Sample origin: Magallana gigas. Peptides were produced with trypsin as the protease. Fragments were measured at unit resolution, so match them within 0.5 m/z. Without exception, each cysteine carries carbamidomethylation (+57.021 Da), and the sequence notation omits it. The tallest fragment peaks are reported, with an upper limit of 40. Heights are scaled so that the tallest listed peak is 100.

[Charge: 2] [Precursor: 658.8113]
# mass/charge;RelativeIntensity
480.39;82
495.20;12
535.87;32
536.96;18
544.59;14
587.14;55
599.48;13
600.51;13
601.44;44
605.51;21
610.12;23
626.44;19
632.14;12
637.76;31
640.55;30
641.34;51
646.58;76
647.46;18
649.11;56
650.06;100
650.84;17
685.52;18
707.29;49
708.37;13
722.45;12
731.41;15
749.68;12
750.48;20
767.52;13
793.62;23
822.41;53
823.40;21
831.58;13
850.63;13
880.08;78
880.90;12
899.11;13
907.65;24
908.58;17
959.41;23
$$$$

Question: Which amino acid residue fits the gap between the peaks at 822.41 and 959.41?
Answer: A difference of 137.00 is observed; it matches histidine (H), residue mass 137.06.

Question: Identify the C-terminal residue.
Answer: That is arginine (R).

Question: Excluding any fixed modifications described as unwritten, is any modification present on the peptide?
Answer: No, none to report.

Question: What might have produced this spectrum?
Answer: DLEHDFQTGVR
Confidence in the match: 0.90

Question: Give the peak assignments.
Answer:
480.39 y8(2+)
495.20 b4
601.44 y10(2+)
610.12 b5
650.06 precursor-H2O(2+)
707.29 y6
708.37 y6 M+1
822.41 y7
823.40 y7 M+1
959.41 y8

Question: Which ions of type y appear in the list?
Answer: y6, y7, y8 and y10.

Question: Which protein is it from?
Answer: Calponin-homology (CH) domain-containing protein (A0A8W8IQJ7), residues 53 to 63; number of other genes with the same peptide: 2.

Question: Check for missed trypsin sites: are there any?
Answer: Zero.